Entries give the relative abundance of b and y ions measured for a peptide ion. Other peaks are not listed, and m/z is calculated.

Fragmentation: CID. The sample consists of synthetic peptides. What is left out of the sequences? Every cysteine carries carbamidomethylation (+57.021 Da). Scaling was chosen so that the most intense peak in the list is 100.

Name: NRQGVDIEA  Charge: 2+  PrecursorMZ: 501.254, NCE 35
219.098=8 [y2]
271.151=3 [b2]
332.182=2 [y3]
392.209=10 [b7(2+)]
399.210=2 [b3]
444.233=1 [y8(2+)]
447.209=16 [y4]
456.231=100 [b4]
555.300=16 [b5]
670.327=7 [b6]
731.357=3 [y7]
783.411=34 [b7]

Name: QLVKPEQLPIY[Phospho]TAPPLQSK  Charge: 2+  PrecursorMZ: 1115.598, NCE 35
362.203=1 [y3]
475.287=1 [y4]
542.757=1 [y9(2+)]
572.340=5 [y5]
647.826=1 [y11(2+)]
669.393=100 [y6]
695.409=4 [b6]
740.430=12 [y7]
823.467=3 [b7]
841.478=8 [y8]
881.445=12 [y15(2+)]
935.000=1 [b16(2+)]
936.551=8 [b8]
945.492=64 [y16(2+)]
995.026=9 [y17(2+)]
999.029=1 [b17(2+)]
1033.604=6 [b9]
1042.545=3 [b18(2+)]
1051.568=4 [y18(2+)]
1084.507=17 [y9]
1197.592=3 [y10]
1294.644=63 [y11]
1407.728=15 [y12]
1535.787=1 [y13]
1561.803=2 [b13]
1664.829=2 [y14]
1761.882=48 [y15]

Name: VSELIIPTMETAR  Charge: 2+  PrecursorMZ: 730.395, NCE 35
316.150=3 [b3]
429.234=9 [b4]
476.246=3 [y4]
542.318=30 [b5]
607.287=1 [y5]
637.345=15 [y11(2+)]
655.403=48 [b6]
708.334=7 [y6]
805.387=100 [y7]
918.471=57 [y8]
984.543=2 [b9]
1031.555=15 [y9]
1144.639=3 [y10]

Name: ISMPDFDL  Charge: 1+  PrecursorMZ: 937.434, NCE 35
394.197=2 [y3]
544.244=3 [b5]
606.277=100 [y5]
691.312=8 [b6]
737.317=28 [y6]
806.339=22 [b7]
824.349=3 [y7]

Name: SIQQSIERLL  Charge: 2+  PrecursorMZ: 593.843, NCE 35
201.123=3 [b2]
245.186=9 [y2]
329.182=6 [b3]
401.287=20 [y3]
457.241=9 [b4]
471.754=100 [b8(2+)]
493.785=37 [y8(2+)]
528.296=95 [b9(2+)]
530.330=27 [y4]
544.273=6 [b5]
550.327=2 [y9(2+)]
643.414=11 [y5]
657.357=3 [b6]
730.446=17 [y6]
786.399=6 [b7]
858.504=16 [y7]
942.500=23 [b8]
986.563=6 [y8]
1055.584=6 [b9]

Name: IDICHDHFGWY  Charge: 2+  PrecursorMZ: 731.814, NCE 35
342.202=2 [b3]
368.160=4 [y2]
425.182=2 [y3]
502.233=2 [b4]
519.727=4 [b8(2+)]
548.237=16 [b9(2+)]
561.217=5 [y8(2+)]
572.250=5 [y4]
617.759=41 [y9(2+)]
639.292=3 [b5]
641.277=100 [b10(2+)]
675.272=9 [y10(2+)]
709.309=17 [y5]
754.319=6 [b6]
824.336=3 [y6]
891.378=16 [b7]
961.395=9 [y7]
1038.446=14 [b8]
1095.468=13 [b9]
1121.426=6 [y8]
1234.510=1 [y9]
1281.547=2 [b10]

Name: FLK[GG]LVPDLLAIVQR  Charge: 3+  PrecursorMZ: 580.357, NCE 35
175.119=3 [y1]
252.152=1 [b3(2+)]
258.169=3 [y4(2+)]
261.160=3 [b2]
293.687=4 [y5(2+)]
303.178=22 [y2]
350.229=13 [y6(2+)]
358.229=3 [b5(2+)]
402.246=76 [y3]
406.755=4 [b6(2+)]
464.269=2 [b7(2+)]
503.298=6 [b3]
512.811=54 [y9(2+)]
515.330=86 [y4]
520.811=27 [b8(2+)]
562.345=41 [y10(2+)]
586.367=40 [y5]
612.871=51 [b10(2+)]
616.382=7 [b4]
618.887=1 [y11(2+)]
669.413=49 [b11(2+)]
699.451=26 [y6]
715.450=100 [b5]
718.947=23 [b12(2+)]
739.956=6 [y12(2+)]
782.977=21 [b13(2+)]
796.498=3 [y13(2+)]
812.535=1 [y7]
927.562=4 [y8]
1024.615=1 [y9]
1040.614=12 [b8]
1153.698=2 [b9]
1224.735=3 [b10]

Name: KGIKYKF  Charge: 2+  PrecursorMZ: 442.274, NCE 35
166.086=18 [y1]
293.173=2 [y4(2+)]
294.181=5 [y2]
295.687=1 [b5(2+)]
299.208=3 [b3]
359.734=100 [b6(2+)]
378.226=9 [y6(2+)]
427.303=19 [b4]
457.245=4 [y3]
585.340=5 [y4]
590.366=21 [b5]
698.424=4 [y5]
718.461=20 [b6]
755.445=48 [y6]

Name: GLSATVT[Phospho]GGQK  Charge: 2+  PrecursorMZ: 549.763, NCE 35
171.113=11 [b2]
258.145=16 [b3]
275.171=4 [y2]
329.182=12 [b4]
332.193=6 [y3]
385.676=8 [y7(2+)]
389.214=39 [y4]
421.194=2 [y8(2+)]
430.230=27 [b5]
464.710=100 [y9(2+)]
521.252=12 [y10(2+)]
529.298=24 [b6]
570.228=51 [y5]
669.297=69 [y6]
710.312=5 [b7]
767.333=1 [b8]
770.344=91 [y7]
824.355=5 [b9]
841.382=36 [y8]
928.414=58 [y9]
952.414=9 [b10]

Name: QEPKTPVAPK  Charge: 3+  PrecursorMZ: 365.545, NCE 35
256.166=69 [y5(2+)]
258.108=15 [b2]
306.689=46 [y6(2+)]
315.203=38 [y3]
414.271=15 [y4]
419.263=100 [y8(2+)]
483.256=15 [b4]
511.324=23 [y5]

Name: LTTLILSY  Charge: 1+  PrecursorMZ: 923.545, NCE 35
316.187=2 [b3]
382.197=1 [y3]
429.271=24 [b4]
495.281=7 [y4]
542.355=91 [b5]
608.365=3 [y5]
655.439=100 [b6]
709.413=7 [y6]
742.471=77 [b7]

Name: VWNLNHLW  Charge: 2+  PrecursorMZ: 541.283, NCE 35
205.097=18 [y1]
286.155=42 [b2]
318.181=5 [y2]
382.696=2 [b6(2+)]
400.198=14 [b3]
439.238=5 [b7(2+)]
455.240=5 [y3]
491.748=16 [y7(2+)]
513.282=14 [b4]
569.283=20 [y4]
627.325=2 [b5]
682.367=18 [y5]
764.384=7 [b6]
796.410=100 [y6]
877.468=43 [b7]
982.489=5 [y7]